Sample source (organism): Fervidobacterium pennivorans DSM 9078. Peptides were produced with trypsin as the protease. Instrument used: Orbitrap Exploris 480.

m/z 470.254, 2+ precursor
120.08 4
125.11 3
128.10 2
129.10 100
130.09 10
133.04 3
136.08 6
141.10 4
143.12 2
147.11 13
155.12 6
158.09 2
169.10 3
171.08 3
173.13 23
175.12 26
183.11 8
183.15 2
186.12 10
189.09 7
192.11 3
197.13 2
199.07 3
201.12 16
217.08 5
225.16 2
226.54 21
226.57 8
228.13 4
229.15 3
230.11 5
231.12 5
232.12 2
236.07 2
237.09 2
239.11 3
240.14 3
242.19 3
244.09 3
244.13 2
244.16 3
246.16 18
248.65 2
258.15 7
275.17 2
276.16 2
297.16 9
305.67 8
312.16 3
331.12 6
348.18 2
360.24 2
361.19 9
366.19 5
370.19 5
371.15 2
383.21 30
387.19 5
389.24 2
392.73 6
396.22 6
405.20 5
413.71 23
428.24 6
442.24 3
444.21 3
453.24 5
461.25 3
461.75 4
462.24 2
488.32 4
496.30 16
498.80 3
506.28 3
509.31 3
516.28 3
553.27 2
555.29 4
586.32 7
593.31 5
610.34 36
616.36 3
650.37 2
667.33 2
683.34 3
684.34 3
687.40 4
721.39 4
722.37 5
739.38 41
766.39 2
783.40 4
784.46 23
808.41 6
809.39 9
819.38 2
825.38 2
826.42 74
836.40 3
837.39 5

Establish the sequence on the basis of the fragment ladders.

Precursor record: m/z 470.254 | charge 2+ | neutral mass 938.493 Da.

For the y series, read from the C-terminus and start from water plus a proton (19.018):
y1 175.12: +156.10 = R
y2 246.16: +71.04 = A
y3 383.21: +137.05 = H
y4 496.30: +113.09 = L/I
y5 610.34: +114.04 = N
y6 739.38: +129.04 = E
y7 826.42: +87.04 = S
MH+ - last y ion: 113.08 = L/I

b series, read from the N-terminus, starting from a proton (1.007):
b2 201.12: +200.11 = a gap that fits L/I + S, or T + V (order open)
b4 444.21: +243.09 = a gap that fits D + Q, or E + N, or G + W (order open)

The match is LSENLHAR (calculated mass 938.493 Da). Telling L from I takes more than these masses.

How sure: firm
Peak labels:
mz,ion
175.12,y1+
246.16,y2+
383.21,y3+
496.30,y4+
248.65,y4++
610.34,y5+
305.67,y5++
739.38,y6+
370.19,y6++
826.42,y7+
413.71,y7++
201.12,b2+
444.21,b4+
158.09,y1-NH3+
366.19,y3-NH3+
593.31,y5-NH3+
361.19,y6-H2O++
808.41,y7-H2O+
809.39,y7-NH3+
405.20,y7-NH3++
183.11,b2-H2O+
312.16,b3-H2O+
173.13,a2+
461.25,precursor-H2O++
189.09,internal-SE-CO
199.07,internal-SE-H2O
217.08,internal-SE
228.13,internal-NL
244.09,internal-EN
331.12,internal-SEN
461.75,precursor-H2O++ isotope